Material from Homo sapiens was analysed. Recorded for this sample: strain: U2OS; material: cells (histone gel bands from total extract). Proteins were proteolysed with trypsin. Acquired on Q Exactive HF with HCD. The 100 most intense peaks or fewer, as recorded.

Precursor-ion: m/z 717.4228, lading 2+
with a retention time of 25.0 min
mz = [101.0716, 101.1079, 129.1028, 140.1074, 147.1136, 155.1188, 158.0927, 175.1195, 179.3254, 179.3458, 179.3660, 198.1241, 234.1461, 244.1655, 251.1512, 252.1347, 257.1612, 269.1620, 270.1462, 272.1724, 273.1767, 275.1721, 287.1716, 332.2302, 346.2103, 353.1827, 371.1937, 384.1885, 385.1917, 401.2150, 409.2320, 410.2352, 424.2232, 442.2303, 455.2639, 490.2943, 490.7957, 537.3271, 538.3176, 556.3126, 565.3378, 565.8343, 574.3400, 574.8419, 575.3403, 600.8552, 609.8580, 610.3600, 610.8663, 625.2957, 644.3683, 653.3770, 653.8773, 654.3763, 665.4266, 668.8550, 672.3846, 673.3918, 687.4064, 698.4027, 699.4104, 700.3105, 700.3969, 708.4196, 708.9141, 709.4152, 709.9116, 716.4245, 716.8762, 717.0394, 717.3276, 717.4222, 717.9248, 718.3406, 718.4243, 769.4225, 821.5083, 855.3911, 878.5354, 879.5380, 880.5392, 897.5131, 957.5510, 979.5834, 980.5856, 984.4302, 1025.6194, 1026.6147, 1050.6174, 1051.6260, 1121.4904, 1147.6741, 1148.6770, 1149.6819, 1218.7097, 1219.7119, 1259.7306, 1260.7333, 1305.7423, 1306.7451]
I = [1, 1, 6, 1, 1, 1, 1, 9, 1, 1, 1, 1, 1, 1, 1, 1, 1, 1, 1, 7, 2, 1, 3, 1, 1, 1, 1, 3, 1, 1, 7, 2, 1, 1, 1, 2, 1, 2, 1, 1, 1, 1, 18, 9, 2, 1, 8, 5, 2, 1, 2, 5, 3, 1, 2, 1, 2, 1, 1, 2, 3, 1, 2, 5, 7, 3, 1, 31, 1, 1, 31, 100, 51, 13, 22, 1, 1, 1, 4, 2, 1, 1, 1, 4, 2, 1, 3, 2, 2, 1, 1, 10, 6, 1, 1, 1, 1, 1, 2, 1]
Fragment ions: prec 2+ 717.4222; prec 2+ isotope 717.9248; prec 2+ 2nd isotope 718.4243; y11 2+ 574.3400; y11 1147.6741; y11 2+ isotope 574.8419; y1 175.1195; y12 2+ 609.8580; y3 409.2320; prec-NH3 2+ 708.9141; y11 isotope 1148.6770; y13 2+ 653.3770; y12 2+ isotope 610.3600; prec-H2O 2+ 708.4196; y8 878.5354; y9 979.5834; internal PATGG 384.1885; y13 2+ isotope 653.8773; prec-NH3 2+ isotope 709.4152; b11 1025.6194; b3 287.1716; y13 1305.7423; y11 2+ 2nd isotope 575.3403; y10 1050.6174; y4 537.3271; y5 665.4266; y8 isotope 879.5380; b11 isotope 1026.6147; y12 2+ 2nd isotope 610.8663; y3 isotope 410.2352; y9 isotope 980.5856; y13-H2O 2+ 644.3683; y9 2+ 490.2943; b13 1259.7306; b10 897.5131; y11 2nd isotope 1149.6819; y7 821.5083; y12 1218.7097; b5 455.2639; y10 isotope 1051.6260; y11-H2O 2+ 565.3378; y13 isotope 1306.7451; a1 101.1079; y13 2+ 2nd isotope 654.3763; b6 556.3126; b3-NH3 270.1462; b9 769.4225; b13 isotope 1260.7333; b3-H2O 269.1620; y11-H2O 2+ isotope 565.8343; y12 isotope 1219.7119; y12-H2O 2+ 600.8552; y9 2+ isotope 490.7957; prec-NH3 2+ 2nd isotope 709.9116; internal PATGG isotope 385.1917; b2-H2O 198.1241; y8 2nd isotope 880.5392; y1-NH3 158.0927
First choice: KSAPATGGVKKPHR
Certainty: 99%
Mods: none
Formula: C62H108N22O17
Theoretical neutral mass: 1432.8263 Da
Error: +3.3 ppm
Bonds covered: 11 of 13
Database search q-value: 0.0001
Order not shown by the fragments: G8-V9, P12-H13